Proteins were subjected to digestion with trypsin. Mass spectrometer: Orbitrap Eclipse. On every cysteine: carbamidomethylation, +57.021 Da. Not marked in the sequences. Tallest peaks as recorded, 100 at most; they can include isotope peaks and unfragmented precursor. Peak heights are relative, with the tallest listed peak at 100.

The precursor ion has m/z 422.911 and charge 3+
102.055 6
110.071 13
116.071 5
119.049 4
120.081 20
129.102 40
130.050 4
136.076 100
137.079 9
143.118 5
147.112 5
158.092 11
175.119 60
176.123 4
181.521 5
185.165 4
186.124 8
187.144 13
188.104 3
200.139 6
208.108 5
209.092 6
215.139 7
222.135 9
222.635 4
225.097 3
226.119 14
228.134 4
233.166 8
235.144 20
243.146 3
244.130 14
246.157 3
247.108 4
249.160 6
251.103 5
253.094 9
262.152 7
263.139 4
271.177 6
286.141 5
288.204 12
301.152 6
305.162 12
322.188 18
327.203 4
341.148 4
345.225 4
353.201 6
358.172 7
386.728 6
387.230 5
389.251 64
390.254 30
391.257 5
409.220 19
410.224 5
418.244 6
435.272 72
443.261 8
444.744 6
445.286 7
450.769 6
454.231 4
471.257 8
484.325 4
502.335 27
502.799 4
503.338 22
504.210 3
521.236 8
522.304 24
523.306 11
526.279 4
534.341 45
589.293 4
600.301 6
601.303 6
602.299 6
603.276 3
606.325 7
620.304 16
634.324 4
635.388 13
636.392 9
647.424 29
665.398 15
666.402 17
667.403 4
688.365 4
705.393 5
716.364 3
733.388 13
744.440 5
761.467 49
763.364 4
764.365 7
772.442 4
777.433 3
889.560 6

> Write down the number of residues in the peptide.
Number of residues: 10.

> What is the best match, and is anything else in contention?
  VYDKNIVLFR - very high, 99%

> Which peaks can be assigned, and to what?
Imm-F = 120.08, Imm-Y = 136.08, Imm-Y M+1 = 137.08, y1-NH3 = 158.09, y1 = 175.12, y1 M+1 = 176.12, internal NI-CO = 200.14, internal NI = 228.13, a2 = 235.14, internal KN = 243.15, internal DK = 244.13, b2 = 263.14, y2-NH3 = 305.16, y2 = 322.19, internal NIV = 327.20, y3-NH3 = 418.24, y3 = 435.27, y7++ = 445.29, y8++ = 502.80, internal YDKN = 521.24, y4 = 534.34, b5-H2O = 602.30, b5-NH3 = 603.28, b5 = 620.30, y5 = 647.42, a6 = 705.39, b6-NH3 = 716.36, b6 = 733.39, y6-NH3 = 744.44, y6 = 761.47, y7 = 889.56
Probable second peptide in the scan: GKDGLEYITLR, charge 3, m/z 422.23; its peaks: b2 = 186.12, y2 = 288.20, b3 = 301.15, b4 = 358.17, y3 = 389.25, b5 = 471.26, y4 = 502.34, b6 = 600.30, y5 = 665.40, b7 = 763.36